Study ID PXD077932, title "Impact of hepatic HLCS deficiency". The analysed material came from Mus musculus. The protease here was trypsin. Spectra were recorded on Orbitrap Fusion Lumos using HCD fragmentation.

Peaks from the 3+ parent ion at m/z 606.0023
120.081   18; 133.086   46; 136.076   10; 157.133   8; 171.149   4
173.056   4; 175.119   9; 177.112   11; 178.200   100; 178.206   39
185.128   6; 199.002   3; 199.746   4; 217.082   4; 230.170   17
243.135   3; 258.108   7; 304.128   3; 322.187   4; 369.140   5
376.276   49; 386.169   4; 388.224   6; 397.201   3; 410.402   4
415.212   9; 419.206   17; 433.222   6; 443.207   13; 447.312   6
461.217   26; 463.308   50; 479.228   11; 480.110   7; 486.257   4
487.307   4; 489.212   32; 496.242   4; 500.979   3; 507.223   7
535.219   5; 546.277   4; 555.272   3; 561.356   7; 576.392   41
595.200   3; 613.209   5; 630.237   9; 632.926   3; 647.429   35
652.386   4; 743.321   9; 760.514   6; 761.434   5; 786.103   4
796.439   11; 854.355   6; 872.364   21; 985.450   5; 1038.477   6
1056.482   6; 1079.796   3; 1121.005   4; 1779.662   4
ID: QEQEDLELAIALSK[TMT6plex]
Reliability: confident, 99%
Modified residues: a TMT 6/10/11-plex tag on K14
Elemental formula: C76[13C]4H135N18[15N]O28
Calculated monoisotopic mass: 1814.9828 Da
Explained peaks:
intact tag	230.17
b2	258.11
b3-NH3	369.14
y1	376.28
b3	386.17
y2	463.31
y3	576.39
b5-NH3	613.21
b5	630.24
y4	647.43
b6	743.32
y5	760.51
b7-H2O	854.36
b7	872.36
b8	985.45
b9-H2O	1038.48
b9	1056.48